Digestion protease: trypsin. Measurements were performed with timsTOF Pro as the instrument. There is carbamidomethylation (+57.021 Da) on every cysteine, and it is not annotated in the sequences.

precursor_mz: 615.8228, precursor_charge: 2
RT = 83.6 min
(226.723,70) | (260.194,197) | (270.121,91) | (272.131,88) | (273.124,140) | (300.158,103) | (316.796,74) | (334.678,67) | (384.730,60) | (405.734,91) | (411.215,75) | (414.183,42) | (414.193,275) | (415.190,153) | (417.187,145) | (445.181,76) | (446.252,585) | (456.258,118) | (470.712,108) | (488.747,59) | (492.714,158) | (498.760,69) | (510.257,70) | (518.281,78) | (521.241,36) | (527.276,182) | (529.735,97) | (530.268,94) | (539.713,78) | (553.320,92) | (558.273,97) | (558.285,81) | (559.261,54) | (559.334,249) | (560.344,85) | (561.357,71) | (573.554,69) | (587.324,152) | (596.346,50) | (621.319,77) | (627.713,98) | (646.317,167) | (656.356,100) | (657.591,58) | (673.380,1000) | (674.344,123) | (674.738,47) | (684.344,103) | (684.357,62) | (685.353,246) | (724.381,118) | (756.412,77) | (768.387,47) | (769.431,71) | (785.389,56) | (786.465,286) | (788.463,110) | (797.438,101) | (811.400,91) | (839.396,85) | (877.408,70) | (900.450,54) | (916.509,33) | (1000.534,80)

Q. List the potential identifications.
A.
#1 (pyro)-QWFINIADIK | 0.99

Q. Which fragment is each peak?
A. 673.380 = y6; 446.252 = y4; 786.465 = y7; 414.193 = NIAD internal; 559.334 = y5; 260.194 = y2; 417.187 = a3; 656.356 = y6-NH3; 270.121 = a2; 839.396 = b7-NH3; 445.181 = b3; 769.431 = y7-NH3; 384.730 = y7-H2O^2+; 785.389 = b6; 916.509 = y8-NH3